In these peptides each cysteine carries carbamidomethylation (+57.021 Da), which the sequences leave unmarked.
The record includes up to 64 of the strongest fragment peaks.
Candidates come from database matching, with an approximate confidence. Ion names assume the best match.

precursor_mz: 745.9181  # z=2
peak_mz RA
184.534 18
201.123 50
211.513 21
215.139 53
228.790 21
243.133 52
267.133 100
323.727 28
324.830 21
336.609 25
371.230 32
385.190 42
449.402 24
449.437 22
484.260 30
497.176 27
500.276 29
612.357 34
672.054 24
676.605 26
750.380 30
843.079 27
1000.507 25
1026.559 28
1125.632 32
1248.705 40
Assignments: 267.133 -> y2, 750.380 -> y7, 1248.705 -> y12, 243.133 -> b2, 500.276 -> b5, 371.230 -> b7 2+, 1026.559 -> b10, 1125.632 -> b11, 215.139 -> a2, 201.123 -> int VT, 385.190 -> int PGMV, 484.260 -> int PGMVV
Peptide: IETGVLKPGMVVTF
Assignment confidence: 90%
PTMs: none; Calculated monoisotopic mass: 1489.8214 Da; Matched intensity: 60%; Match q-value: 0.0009; Protein: Elongation factor 1-alpha (CTHT_0012210, G0S136); Protein positions: 266-279; Taxon: Chaetomium thermophilum; Specificity: one end was not made by the enzyme; Order not shown by the fragments: I1-E2, T3-V5, L6-K7, P8-M10, T13-F14

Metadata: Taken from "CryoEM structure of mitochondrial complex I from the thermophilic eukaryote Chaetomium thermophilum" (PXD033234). Sample: Thermochaetoides thermophila. Experimental condition: material: purified mitochondrial complex I. Digestion enzyme: trypsin. Setup: Orbitrap Fusion Lumos, HCD.